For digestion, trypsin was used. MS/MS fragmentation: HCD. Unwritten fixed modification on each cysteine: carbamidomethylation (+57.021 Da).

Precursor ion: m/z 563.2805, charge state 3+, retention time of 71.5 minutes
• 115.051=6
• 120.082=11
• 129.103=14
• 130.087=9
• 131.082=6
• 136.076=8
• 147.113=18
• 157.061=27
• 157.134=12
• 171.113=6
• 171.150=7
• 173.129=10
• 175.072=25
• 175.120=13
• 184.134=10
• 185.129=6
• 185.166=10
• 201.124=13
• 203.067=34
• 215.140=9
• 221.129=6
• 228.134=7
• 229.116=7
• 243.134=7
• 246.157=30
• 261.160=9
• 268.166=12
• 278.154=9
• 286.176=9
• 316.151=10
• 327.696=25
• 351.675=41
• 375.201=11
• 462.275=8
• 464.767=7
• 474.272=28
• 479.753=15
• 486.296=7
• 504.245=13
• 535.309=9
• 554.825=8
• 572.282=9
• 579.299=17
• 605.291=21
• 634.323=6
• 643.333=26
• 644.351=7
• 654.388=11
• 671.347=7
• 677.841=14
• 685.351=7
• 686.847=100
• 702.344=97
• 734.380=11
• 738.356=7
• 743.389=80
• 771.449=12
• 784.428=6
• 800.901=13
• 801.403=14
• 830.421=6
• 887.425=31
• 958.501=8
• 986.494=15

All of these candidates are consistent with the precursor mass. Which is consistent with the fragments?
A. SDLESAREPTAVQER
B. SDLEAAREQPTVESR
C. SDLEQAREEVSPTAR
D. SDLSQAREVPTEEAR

Select D (SDLSQAREVPTEEAR).

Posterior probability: 99%
Peak identities:
173.129  internal LS-CO
175.072  a2
175.120  y1
201.124  internal LS
203.067  b2
246.157  y2
316.151  b3
351.675  y6(2+)
375.201  y3
504.245  y4
579.299  y10(2+)
605.291  y5
634.323  y11-H2O(2+)
643.333  y11(2+)
677.841  y12-H2O(2+)
686.847  y12(2+)
702.344  y6
734.380  y13-H2O(2+)
743.389  y13(2+)
800.901  y14(2+)
801.403  y14(2+) isotope
887.425  b8
958.501  a9
986.494  b9